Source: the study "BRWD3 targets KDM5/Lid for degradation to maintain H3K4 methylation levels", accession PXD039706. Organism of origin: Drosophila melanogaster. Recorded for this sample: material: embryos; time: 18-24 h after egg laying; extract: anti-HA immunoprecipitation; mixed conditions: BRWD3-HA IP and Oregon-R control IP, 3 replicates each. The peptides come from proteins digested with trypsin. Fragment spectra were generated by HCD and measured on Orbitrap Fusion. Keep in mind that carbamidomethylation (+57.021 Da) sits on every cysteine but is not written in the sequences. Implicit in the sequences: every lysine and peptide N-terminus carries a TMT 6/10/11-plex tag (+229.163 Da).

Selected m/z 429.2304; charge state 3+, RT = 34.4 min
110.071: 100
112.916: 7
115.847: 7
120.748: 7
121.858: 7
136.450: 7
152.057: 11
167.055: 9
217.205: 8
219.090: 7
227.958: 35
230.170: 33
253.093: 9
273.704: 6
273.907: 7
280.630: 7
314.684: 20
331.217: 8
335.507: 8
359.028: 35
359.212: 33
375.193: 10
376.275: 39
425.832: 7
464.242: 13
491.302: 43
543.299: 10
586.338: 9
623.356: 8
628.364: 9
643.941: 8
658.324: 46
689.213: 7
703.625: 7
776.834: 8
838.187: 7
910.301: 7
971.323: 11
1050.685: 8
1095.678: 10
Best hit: EPSDHDK [very high, 99%]
Elemental formula: C49[13C]8H90N12[15N]2O19
Calculated mass: 1284.6716 Da
Mass error: -1.7 ppm
Bond coverage: 5 of 6
Source protein: Acinus, isoform A (Acn, Q9VJ12)
Protein positions: 578-584
Order not fixed by the main ion series: P2-S3
Peak assignments:
y(1): 376.275
y(2): 491.302
y(3): 628.364
y(3) 2+: 314.684
y(6) 2+: 464.242
b(1): 359.212
b(3): 543.299
b(4): 658.324
a(1): 331.217
int DH: 253.093
imm(H): 110.071
whole tag: 230.170